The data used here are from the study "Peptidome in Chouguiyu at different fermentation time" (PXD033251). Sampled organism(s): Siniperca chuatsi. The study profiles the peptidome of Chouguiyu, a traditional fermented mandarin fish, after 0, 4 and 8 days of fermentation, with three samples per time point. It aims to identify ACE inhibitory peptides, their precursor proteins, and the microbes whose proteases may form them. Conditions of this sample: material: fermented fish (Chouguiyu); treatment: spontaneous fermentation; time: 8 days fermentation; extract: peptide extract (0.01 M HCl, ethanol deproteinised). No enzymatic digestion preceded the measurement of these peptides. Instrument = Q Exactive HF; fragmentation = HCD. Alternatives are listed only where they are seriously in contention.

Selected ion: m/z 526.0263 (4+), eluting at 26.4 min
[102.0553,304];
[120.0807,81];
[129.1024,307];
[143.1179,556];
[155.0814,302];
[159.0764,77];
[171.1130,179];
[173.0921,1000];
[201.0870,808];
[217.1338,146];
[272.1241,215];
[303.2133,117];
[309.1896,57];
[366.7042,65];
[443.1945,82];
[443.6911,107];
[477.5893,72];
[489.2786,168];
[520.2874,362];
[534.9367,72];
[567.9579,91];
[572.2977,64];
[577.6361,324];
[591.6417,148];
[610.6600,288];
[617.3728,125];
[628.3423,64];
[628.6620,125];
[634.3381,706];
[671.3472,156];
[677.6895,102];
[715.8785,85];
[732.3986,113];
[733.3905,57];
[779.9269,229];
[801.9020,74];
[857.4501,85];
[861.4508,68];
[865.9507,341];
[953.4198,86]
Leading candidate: AEAVGDWRKNIEDKADRK (99%)
Modified residues: none
Chemical formula: C89H145N29O30
Theoretical neutral mass: 2100.0712 Da
Precursor mass error: +2.3 ppm
Bond coverage: 9 of 17
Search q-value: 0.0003
Protein: Troponin I (B9VJM2)
Measured neutral mass: 2100.076 Da
Labelled peaks: E immonium 102.0553, y1-18 129.1024, internal-AV-28 143.1179, internal-AV 171.1130, a2 173.0921, b2 201.0870, b3 272.1241, y2 303.2133, y5^2 309.1896, y6^2 366.7042, y4 489.2786, y12^3 520.2874, y14^3 577.6361, y15^3 610.6600, y5 617.3728, y16^3 634.3381, y6 732.3986, y12^2 779.9269, y7 861.4508, y14^2 865.9507